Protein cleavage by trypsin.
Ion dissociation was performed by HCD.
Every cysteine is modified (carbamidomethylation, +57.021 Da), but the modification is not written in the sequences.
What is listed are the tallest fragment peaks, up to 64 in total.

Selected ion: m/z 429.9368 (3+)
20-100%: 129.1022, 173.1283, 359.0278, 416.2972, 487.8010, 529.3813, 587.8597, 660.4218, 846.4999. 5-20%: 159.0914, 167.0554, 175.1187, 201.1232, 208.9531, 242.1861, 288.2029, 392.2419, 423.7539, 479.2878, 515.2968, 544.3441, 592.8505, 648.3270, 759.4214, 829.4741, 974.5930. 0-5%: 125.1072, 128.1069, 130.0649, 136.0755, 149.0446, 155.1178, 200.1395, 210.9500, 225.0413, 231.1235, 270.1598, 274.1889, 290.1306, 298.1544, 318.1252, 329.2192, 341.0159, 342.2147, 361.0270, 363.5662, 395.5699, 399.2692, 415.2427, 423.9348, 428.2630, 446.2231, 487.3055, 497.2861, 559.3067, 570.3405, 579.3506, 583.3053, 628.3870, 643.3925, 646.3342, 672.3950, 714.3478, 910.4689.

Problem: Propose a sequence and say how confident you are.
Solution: LSIKWMIKIR
Est. probability: 0.99

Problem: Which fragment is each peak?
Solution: y1 +R = 175.12, y2 +I = 288.20, y3 +K = 416.30, y4 +I = 529.38, y5 +M = 660.42, y6 +W = 846.50, y6²⁺ = 423.75, y7 +K = 974.59, y7²⁺ = 487.80, y8²⁺ +I = 544.34, y9²⁺ +S = 587.86, y9³⁺ = 392.24, b2 +LS = 201.12, b5 +IKW = 628.39, b6 +M = 759.42, y3-NH3 = 399.27, y3-NH3²⁺ = 200.14, y5-NH3 = 643.39, y6-NH3 = 829.47, y6-NH3²⁺ = 415.24, y7-NH3²⁺ = 479.29, y9-NH3²⁺ = 579.35, a2 = 173.13, p-H2O³⁺ = 423.93, IK internal = 242.19, WM-CO internal = 290.13, WM internal = 318.13, SIK internal = 329.22, IKW internal = 428.26, KWM internal = 446.22, SIKW internal = 515.30, IKWM internal = 559.31, immonium W = 159.09